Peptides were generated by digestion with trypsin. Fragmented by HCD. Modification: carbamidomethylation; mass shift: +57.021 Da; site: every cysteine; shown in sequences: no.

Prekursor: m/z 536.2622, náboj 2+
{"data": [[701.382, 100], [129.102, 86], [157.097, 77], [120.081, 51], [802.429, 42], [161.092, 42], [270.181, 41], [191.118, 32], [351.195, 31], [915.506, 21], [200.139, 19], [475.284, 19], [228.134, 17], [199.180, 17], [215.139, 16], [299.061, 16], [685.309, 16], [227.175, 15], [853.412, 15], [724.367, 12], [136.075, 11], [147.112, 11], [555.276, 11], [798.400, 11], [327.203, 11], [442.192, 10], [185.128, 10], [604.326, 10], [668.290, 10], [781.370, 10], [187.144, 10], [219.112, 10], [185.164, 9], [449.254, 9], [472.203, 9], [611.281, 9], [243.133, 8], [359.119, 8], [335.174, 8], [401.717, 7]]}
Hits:
1) AFELFEGMK (high, 85%)
2) anything else (very low, 15%)
PTMs: none
Elemental formula: C50H74N10O14S
Monoisotopic mass: 1070.5107 Da
Cleavages seen: 5 of 8
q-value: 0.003
Source protein: Branched-chain-amino-acid aminotransferase (BAT21, A0A1D8PH42)
Residues: 94-102
Protein's organism: Candida albicans
Precursor neutral mass: 1070.510 Da
Specificity: one end was not made by the enzyme
Peak assignments:
- 129.102: y1-H2O
- 120.081: imm. F
- 191.118: a2
- 853.412: y7
- 724.367: y6
- 147.112: y1
- 219.112: b2
- 611.281: y5
- 335.174: y3